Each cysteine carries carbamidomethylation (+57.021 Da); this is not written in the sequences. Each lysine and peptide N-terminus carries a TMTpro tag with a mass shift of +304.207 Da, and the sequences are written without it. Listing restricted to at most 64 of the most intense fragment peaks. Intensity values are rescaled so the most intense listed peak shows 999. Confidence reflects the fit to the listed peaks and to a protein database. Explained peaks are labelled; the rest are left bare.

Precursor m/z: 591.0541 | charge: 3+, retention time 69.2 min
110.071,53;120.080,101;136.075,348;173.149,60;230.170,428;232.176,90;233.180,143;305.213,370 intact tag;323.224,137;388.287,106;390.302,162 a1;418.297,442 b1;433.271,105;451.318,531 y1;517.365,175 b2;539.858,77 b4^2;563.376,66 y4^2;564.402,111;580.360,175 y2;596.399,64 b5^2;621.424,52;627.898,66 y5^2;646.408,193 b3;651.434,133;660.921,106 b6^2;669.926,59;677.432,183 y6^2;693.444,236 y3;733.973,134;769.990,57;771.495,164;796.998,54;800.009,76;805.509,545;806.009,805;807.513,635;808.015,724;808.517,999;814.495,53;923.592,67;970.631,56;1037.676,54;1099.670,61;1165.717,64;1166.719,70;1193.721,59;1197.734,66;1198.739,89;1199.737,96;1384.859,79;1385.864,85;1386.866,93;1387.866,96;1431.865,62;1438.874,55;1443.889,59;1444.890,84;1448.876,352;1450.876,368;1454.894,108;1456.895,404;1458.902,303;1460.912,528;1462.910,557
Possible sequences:
- IVEKLEK: 98%
Molecular formula: C63[13C]21H146N12[15N]6O21
Calculated monoisotopic mass: 1770.1437 Da
Error: -1.8 ppm
Share of listed intensity explained: 22%
Backbone bonds with an ion: 6 of 6
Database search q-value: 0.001
Neutral mass: 1770.140 Da

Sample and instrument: The origin of the sample is Homo sapiens. For digestion, trypsin was used. Instrument: Orbitrap Exploris 480, HCD.